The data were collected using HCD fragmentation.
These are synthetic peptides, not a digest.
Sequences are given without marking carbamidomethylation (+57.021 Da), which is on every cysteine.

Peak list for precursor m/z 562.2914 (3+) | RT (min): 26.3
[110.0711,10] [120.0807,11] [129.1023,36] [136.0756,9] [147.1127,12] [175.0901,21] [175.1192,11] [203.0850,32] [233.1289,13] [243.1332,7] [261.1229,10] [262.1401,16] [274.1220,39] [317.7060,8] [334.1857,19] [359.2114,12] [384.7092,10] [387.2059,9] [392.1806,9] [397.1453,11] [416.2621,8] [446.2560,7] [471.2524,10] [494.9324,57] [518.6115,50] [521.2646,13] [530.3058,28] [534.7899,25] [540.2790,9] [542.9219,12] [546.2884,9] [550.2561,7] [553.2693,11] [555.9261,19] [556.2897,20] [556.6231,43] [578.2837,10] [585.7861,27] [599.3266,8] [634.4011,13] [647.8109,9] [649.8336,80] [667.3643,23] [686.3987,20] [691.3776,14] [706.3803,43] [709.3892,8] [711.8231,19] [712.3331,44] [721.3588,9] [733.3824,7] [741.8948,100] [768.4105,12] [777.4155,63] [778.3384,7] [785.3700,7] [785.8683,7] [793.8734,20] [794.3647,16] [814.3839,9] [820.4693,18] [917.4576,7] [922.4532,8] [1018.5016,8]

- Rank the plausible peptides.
  MAAIKESWTHNIQR (confidence 99%)

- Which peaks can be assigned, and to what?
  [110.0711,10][Imm-H] [120.0807,11][?] [129.1023,36][?] [136.0756,9][?] [147.1127,12][?] [175.0901,21][a2] [175.1192,11][y1] [203.0850,32][b2] [233.1289,13][?] [243.1332,7][?] [261.1229,10][?] [262.1401,16][?] [274.1220,39][b3] [317.7060,8][?] [334.1857,19][y5++] [359.2114,12][a4] [384.7092,10][y6++] [387.2059,9][b4] [392.1806,9][?] [397.1453,11][?] [416.2621,8][y3] [446.2560,7][?] [471.2524,10][y11+++] [494.9324,57][y12+++] [518.6115,50][y13+++] [521.2646,13][y8++] [530.3058,28][y4] [534.7899,25][?] [540.2790,9][?] [542.9219,12][?] [546.2884,9][?] [550.2561,7][?] [553.2693,11][?] [555.9261,19][?] [556.2897,20][parent-H2O+++] [556.6231,43][?] [578.2837,10][b10++] [585.7861,27][y9++] [599.3266,8][?] [634.4011,13][?] [647.8109,9][?] [649.8336,80][y10++] [667.3643,23][y5] [686.3987,20][?] [691.3776,14][?] [706.3803,43][y11++] [709.3892,8][?] [711.8231,19][?] [712.3331,44][?] [721.3588,9][?] [733.3824,7][y12-NH3++] [741.8948,100][y12++] [768.4105,12][y6] [777.4155,63][y13++] [778.3384,7][?] [785.3700,7][?] [785.8683,7][?] [793.8734,20][?] [794.3647,16][?] [814.3839,9][?] [820.4693,18][?] [917.4576,7][b8] [922.4532,8][?] [1018.5016,8][b9]